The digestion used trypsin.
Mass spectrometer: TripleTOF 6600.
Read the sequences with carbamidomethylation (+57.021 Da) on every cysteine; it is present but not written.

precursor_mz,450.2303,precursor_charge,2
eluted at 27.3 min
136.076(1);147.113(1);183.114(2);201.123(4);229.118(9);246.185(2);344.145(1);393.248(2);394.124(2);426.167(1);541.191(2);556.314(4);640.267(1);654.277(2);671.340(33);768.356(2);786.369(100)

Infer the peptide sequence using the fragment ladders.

Neutral precursor mass: 898.446 Da, from m/z 450.2303 at charge 2+.

For the y series, read from the C-terminus and start from water plus a proton (19.018):
y1 147.113: +128.095 = K
y2 246.185: +99.072 = V
y3 393.248: +147.063 = F
y4 556.314: +163.066 = Y
y5 671.340: +115.026 = D
y6 786.369: +115.029 = D
Remaining mass between the last y ion and MH+: 113.08 = L/I

b-ion series, N-terminus onward, starting at 1.007 (a proton):
b2 229.118: +228.111 = a gap that could be D + L/I, or E + V, or M + P
b3 344.145: +115.027 = D
b5 654.277: +310.132 = a gap that could be F + Y
Last b ion to MH+ minus water: 227.17 = a gap that could be K + V

We match the spectrum to IDDYFVK, calculated mass 898.444 Da. The ladders do not distinguish L from I.

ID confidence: secure
Fragment annotation:
786.37 y6
671.34 y5
229.12 b2
556.31 y4
201.12 a2
768.36 y6-H2O
394.12 internal-DDY
541.19 internal-DDYF
654.28 b5
246.19 y2
393.25 y3
147.11 y1
426.17 internal-DYF
344.15 b3
136.08 immonium Y